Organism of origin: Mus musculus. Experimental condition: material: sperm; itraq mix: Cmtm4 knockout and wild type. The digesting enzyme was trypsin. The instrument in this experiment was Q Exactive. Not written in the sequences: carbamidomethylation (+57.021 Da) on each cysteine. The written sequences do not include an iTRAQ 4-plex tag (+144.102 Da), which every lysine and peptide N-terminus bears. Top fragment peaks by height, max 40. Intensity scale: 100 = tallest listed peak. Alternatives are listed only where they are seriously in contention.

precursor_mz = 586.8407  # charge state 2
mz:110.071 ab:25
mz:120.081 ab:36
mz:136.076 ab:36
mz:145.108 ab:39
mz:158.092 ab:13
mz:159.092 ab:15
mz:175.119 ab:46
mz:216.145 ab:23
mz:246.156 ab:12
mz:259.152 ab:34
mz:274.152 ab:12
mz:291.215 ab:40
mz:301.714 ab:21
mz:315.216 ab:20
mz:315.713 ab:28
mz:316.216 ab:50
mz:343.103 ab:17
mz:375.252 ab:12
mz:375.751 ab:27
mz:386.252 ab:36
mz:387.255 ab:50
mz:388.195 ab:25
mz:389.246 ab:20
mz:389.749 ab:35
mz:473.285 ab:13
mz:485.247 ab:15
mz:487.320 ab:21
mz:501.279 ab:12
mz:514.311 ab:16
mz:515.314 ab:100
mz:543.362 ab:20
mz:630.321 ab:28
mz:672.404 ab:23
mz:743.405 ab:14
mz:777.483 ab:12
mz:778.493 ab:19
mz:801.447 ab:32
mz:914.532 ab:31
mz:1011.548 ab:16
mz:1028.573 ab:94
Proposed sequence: NIEEILAAR (0.99)
Modifications: only the fixed ones
Precursor error: -1.2 ppm
Share of listed intensity explained: 28%
Backbone bonds with an ion: 7 of 8
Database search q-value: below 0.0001
Protein: DNL-type zinc finger protein (Dnlz, Q9D113)
Protein's organism: Mus musculus
Order not shown by the fragments: L6-A7
Ions assigned: 145.11 is whole tag | 158.09 is y(1)-17 | 175.12 is y(1) | 246.16 is y(2) | 259.15 is b(1) | 473.29 is a(3) | 501.28 is b(3) | 543.36 is y(5) | 630.32 is b(4) | 672.40 is y(6) | 743.41 is b(5) | 801.45 is y(7) | 914.53 is y(8)